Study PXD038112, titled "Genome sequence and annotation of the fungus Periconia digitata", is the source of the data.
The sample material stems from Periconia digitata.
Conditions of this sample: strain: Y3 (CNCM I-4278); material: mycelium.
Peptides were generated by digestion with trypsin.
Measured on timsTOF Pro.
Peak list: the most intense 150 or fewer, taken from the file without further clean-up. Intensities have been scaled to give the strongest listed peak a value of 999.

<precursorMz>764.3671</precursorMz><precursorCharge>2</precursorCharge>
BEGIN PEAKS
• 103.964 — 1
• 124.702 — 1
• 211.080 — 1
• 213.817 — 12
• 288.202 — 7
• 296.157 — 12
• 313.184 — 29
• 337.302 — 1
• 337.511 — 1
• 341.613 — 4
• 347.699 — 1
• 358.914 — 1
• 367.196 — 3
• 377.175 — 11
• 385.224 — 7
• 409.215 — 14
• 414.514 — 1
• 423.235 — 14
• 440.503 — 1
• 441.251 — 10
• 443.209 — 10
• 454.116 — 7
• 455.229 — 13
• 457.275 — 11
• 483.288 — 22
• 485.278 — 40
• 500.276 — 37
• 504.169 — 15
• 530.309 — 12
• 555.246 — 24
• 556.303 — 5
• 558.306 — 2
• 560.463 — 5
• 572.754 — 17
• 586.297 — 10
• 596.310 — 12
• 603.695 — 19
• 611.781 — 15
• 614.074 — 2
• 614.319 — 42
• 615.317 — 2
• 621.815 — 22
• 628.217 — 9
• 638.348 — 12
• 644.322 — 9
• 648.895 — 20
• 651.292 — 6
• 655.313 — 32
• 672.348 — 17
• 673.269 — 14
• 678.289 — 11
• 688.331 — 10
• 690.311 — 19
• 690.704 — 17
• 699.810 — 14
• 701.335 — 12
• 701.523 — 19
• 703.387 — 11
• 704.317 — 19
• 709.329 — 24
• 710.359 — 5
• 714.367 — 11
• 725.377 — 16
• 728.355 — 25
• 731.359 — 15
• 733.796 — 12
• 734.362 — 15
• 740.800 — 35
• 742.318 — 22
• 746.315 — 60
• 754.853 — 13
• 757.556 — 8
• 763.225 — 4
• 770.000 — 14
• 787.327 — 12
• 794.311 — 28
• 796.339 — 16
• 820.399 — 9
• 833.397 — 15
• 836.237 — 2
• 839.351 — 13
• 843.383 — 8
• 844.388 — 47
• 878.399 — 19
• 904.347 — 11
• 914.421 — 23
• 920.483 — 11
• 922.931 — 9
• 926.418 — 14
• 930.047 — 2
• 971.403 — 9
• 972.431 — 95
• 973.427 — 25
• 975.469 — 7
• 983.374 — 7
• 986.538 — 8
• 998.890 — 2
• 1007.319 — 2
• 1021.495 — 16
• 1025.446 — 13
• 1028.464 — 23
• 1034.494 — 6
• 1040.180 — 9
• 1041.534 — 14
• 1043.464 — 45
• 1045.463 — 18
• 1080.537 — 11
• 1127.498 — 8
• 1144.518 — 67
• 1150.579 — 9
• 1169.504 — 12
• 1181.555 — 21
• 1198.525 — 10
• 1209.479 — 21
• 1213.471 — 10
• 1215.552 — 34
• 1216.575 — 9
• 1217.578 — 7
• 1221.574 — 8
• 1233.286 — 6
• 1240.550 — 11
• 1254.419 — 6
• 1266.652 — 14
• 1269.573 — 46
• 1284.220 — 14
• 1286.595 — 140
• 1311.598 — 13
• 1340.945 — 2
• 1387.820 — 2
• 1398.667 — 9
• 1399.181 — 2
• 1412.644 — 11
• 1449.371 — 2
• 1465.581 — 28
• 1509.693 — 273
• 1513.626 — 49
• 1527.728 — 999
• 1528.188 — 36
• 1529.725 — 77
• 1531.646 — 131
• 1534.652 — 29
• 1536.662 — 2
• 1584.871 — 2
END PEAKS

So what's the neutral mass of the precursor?
1526.720 Da, from (m/z − 1.00728) × 2.

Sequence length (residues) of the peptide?
It contains 14 residues.

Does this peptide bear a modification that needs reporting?
No.

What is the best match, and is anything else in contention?
LQAATAENDNPDIR (near certain, 99%)

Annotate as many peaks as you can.
y2 (288.202) | b3-17 (296.157) | b3 (313.184) | b4-17 (367.196) | y3-18 (385.224) | a5 (457.275) | b5 (485.278) | y4 (500.276) | b6 (556.303) | y10^2 (572.754) | y5-18 (596.310) | y5 (614.319) | y5 13C (615.317) | y7 (843.383) | b9 (914.421) | y8 (972.431) | y8 13C (973.427) | y9-18 (1025.446) | b10 (1028.464) | y9 (1043.464) | y10-17 (1127.498) | y10 (1144.518) | y11-17 (1198.525) | y11 (1215.552) | b12 (1240.550) | y12-17 (1269.573) | y12 (1286.595) | p (1527.728)

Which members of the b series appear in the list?
b3, b5, b6, b9, b10 and b12.

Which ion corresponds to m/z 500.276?
m/z: 500.276 | Ion: y4 | Description: the last 4 residues (PDIR), charge 1+

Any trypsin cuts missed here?
Missed cleavages: none.

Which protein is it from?
AP complex subunit beta (PDIGIT_LOCUS8365, A0A9W4XRW3), residues 507 to 520.